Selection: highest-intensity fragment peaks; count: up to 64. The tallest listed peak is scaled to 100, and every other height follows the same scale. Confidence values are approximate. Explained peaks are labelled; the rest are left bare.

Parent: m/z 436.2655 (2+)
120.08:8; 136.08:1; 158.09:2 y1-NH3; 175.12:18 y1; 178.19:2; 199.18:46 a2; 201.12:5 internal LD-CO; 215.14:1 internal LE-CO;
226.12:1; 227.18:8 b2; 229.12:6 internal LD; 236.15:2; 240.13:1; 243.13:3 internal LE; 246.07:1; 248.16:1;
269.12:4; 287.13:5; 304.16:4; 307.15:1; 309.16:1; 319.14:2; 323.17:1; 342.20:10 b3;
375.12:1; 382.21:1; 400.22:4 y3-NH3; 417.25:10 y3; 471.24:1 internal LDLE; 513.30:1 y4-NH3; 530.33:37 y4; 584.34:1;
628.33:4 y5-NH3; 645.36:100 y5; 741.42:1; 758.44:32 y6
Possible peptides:
  LLDLELR, 0.95
Modifications: none; Chemical formula: C39H70N10O12; Mass error: -1.2 ppm; Intensity explained: 87%; Bonds covered: 5 of 6

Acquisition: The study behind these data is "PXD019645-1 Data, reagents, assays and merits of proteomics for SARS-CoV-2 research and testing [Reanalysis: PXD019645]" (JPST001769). Peptides were generated by digestion with trypsin. The spectra were recorded on Orbitrap Fusion Lumos.